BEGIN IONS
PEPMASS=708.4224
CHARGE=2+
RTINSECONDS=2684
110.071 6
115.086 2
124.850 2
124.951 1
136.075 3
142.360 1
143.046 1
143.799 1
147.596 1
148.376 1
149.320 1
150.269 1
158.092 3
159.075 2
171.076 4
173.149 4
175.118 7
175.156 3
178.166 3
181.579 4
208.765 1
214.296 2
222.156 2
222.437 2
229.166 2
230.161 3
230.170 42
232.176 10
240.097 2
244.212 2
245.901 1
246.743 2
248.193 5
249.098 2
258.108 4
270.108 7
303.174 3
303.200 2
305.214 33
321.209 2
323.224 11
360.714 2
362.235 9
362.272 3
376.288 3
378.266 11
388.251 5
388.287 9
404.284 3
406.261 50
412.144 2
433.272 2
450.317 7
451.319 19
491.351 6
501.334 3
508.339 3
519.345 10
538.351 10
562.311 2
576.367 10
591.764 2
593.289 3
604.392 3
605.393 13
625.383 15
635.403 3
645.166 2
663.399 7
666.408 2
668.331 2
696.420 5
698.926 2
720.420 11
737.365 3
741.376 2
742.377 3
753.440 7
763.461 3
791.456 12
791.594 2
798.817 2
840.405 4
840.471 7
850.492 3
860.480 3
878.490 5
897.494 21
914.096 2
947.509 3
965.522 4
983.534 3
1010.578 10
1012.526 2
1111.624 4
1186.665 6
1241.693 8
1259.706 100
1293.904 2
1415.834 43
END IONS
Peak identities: y1+ 451.319, y2+ 538.351, y3+ 625.383, y4+ 696.420, y5+ 753.440, y6+ 840.471, y7+ 897.494, y8+ 1010.578, b1+ 406.261, b2+ 519.345, b3+ 576.367, b4+ 663.399, b5+ 720.420, b6+ 791.456, b7+ 878.490, b8+ 965.522, b2-H2O+ 501.334, b7-H2O+ 860.480, b8-H2O+ 947.509, a1+ 378.266, a2+ 491.351, a4+ 635.403, a6+ 763.461, a7+ 850.492, p+ 1415.834, tag ion 305.214
Proposed sequence: (tmtpro)-TIGSGASSK(tmtpro)
Match probability: 0.99
Mods: a TMTpro tag on the N-terminus and a TMTpro tag on K9 | Elemental formula: C48[13C]14H108N12[15N]4O20 | Precursor error: +1.8 ppm | Explained intensity: 45% | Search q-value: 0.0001 | Source protein: E3 ubiquitin-protein ligase TRIP12 (Trip12, G5E870) | Location: 436-444 | Species: Mus musculus | Stretches of unproven order: none

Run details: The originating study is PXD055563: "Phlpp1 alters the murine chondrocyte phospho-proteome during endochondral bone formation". Organism: Mus musculus. Proteolysis: trypsin. Recorded on Orbitrap Fusion Lumos.